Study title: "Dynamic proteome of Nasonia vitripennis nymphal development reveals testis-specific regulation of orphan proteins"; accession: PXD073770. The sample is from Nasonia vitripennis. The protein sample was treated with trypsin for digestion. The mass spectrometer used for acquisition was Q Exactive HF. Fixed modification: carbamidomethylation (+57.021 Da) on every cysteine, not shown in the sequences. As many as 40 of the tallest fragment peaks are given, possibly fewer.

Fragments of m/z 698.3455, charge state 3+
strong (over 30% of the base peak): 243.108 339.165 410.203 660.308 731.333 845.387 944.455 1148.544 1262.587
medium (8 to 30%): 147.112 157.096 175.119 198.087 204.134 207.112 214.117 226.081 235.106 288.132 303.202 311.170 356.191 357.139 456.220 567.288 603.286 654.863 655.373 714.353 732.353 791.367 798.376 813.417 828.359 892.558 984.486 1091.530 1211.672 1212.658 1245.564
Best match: QNLAASFVNGFVNAGFGHDK - 0.99
PTMs: none
Calculated monoisotopic mass: 2092.0126 Da
Precursor mass error: +1.0 ppm
Matched intensity: 72%
Bonds covered: 12 of 19
Taxon: Nasonia vitripennis
Measured neutral mass: 2092.015 Da
Residues the ladder does not order: Q1-N2, S6-V8, N13-A14, G17-D19
Fragment assignments: 147.112 y1, 207.112 internal SF-CO, 214.117 internal VN, 226.081 b2-NH3, 235.106 internal SF, 243.108 b2, 339.165 b3-NH3, 356.191 b3, 410.203 b4-NH3, 456.220 y4, 567.288 b6-H2O, 603.286 y5, 660.308 y6, 714.353 b7-H2O, 798.376 y15^2, 813.417 b8-H2O, 828.359 y8-NH3, 845.387 y8, 944.455 y9, 984.486 b10-H2O, 1091.530 y10, 1148.544 y11, 1245.564 y12-NH3, 1262.587 y12